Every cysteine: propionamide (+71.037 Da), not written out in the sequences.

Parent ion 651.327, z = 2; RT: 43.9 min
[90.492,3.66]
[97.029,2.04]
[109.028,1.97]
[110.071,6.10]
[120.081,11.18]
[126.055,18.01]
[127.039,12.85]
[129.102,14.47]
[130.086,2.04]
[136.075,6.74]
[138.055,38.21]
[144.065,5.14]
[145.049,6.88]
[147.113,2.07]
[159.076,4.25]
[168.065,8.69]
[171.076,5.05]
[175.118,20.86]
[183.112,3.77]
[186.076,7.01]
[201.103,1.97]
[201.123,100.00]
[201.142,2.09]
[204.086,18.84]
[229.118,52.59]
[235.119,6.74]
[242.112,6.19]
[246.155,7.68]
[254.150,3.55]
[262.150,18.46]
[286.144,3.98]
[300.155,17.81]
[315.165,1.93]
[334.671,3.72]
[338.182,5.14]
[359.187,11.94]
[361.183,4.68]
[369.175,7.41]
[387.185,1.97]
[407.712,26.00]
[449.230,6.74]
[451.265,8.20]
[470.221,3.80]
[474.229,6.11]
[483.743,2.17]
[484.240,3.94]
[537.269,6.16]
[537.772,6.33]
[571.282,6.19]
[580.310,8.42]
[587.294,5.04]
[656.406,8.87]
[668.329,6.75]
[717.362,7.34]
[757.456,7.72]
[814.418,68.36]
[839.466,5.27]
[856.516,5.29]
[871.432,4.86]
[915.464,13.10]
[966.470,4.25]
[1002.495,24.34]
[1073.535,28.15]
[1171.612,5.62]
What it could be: {"DIASTPHELYR": "99%"}
PTMs: none; Molecular formula: C57H88N16O19; Intensity explained: 61%; Backbone bonds with an ion: 9 of 10; Protein: Collagen alpha-2(VI) chain (COL6A2, P12110); Protein positions: 203-213; Neutral mass: 1300.639 Da; Order not fixed by the main ion series: D1-I2
Ions assigned: immonium H 110.071, immonium Y 136.075, int. AS 159.076, y1 175.118, a2 201.123, b2 229.118, int. PH 235.119, b3 300.155, y2 338.182, y5²⁺ 359.187, b4-H2O 369.175, b4 387.185, y6²⁺ 407.712, y7-H2O²⁺ 449.230, y3 451.265, b5-H2O 470.221, y9²⁺ 537.269, y9²⁺ 13C 537.772, y4 580.310, y5 717.362, y6 814.418, y7 915.464, y8 1002.495, y9 1073.535

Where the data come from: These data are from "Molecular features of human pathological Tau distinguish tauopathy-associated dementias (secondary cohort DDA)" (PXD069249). The sample comes from Homo sapiens. Pathological Tau was isolated from post-mortem brain tissue of people with different tauopathies to find disease-specific molecular features. This subset compares progressive supranuclear palsy, corticobasal degeneration and Pick's disease in one brain region (Brodmann area 39). Experimental condition: material: brain tissue, Brodmann area 39; extract: sarkosyl-insoluble fraction; clinical group: progressive supranuclear palsy. Cleaved with trypsin. Acquisition details: instrument Q Exactive HF, fragmentation HCD.